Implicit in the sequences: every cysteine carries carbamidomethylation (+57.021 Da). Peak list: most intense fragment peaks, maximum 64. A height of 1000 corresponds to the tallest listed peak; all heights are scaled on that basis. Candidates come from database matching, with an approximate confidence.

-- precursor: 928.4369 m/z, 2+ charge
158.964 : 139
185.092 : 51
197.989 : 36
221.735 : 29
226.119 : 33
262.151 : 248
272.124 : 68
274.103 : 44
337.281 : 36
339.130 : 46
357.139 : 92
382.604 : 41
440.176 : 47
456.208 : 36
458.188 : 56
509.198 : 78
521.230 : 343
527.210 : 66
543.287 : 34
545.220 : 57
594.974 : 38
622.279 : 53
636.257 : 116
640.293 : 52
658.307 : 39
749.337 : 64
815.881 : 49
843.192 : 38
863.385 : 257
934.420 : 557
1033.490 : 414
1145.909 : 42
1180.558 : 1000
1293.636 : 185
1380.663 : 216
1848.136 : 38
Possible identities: {"ADSTTSIFVANIDGSDSR": "firm"}
Calculated mass: 1854.8595 Da
Error: -0.2 ppm
Bond coverage: 11 of 17
Taxon: Nitrososphaera viennensis
Neutral mass: 1854.859 Da
Peak identities:
262.151	y2
521.230	y5
636.257	y6
749.337	y7
863.385	y8
934.420	y9
1033.490	y10
1180.558	y11
1293.636	y12
1380.663	y13
274.103	b3
357.139	b4-H2O
458.188	b5-H2O
545.220	b6-H2O
658.307	b7-H2O

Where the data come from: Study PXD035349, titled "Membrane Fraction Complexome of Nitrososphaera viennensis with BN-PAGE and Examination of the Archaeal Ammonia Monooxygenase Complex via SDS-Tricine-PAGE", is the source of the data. The sample analysed here came from Nitrososphaera viennensis EN76. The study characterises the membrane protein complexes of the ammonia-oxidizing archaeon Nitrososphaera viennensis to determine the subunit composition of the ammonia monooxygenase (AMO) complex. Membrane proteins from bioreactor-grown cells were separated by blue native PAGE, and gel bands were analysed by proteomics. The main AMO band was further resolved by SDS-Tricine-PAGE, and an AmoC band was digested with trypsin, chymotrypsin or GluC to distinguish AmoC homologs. Sample details: strain: EN76; material: membrane fraction; medium: freshwater medium with ammonium chloride and pyruvate; setting: continuous bioreactor culture; extract: n-dodecyl-beta-D-maltoside solubilised membrane proteins, gel bands. enzyme=trypsin. For these measurements the instrument was Q Exactive HF. Note that fragments of known charge are reported as if singly charged.